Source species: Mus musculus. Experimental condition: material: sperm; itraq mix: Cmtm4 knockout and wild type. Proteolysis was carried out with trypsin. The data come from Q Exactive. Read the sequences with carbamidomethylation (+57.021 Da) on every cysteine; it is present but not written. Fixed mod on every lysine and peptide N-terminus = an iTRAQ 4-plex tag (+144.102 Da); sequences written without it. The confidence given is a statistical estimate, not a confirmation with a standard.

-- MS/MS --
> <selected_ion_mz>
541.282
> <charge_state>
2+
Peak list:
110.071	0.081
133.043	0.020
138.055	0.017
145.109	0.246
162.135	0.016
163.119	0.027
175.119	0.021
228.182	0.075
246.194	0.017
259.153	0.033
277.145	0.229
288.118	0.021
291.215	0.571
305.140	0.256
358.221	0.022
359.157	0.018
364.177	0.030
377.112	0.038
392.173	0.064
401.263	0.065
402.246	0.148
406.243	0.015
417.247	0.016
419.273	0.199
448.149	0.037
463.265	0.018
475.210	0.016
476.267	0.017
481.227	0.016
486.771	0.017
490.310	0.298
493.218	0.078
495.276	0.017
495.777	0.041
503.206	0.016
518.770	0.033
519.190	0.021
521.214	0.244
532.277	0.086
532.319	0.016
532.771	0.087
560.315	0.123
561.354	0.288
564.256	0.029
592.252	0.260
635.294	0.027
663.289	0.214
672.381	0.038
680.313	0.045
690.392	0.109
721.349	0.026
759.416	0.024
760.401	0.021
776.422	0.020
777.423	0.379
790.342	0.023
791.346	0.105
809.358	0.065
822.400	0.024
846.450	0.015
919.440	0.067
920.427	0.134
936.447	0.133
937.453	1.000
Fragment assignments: 133.043 = imm C(cam); 145.109 = tag ion; 277.145 = a1; 288.118 = int. SEA; 291.215 = y1; 305.140 = b1; 359.157 = int. SEAA; 364.177 = a2; 392.173 = b2; 401.263 = y2-H2O; 402.246 = y2-NH3; 419.273 = y2; 490.310 = y3; 493.218 = a3; 503.206 = b3-H2O; 521.214 = b3; 532.277 = precursor-H2O^2; 532.771 = precursor-NH3^2; 561.354 = y4; 564.256 = a4; 592.252 = b4; 635.294 = a5; 663.289 = b5; 672.381 = y5-H2O; 690.392 = y5; 759.416 = y6-H2O; 760.401 = y6-NH3; 777.423 = y6; 791.346 = b6
Leading candidate: CSEAAQK
Match confidence: secure, 99%
Modified residues: only the fixed ones
Share of listed intensity explained: 64%
Bond coverage: 6 of 6
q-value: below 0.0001
Order not shown by the fragments: none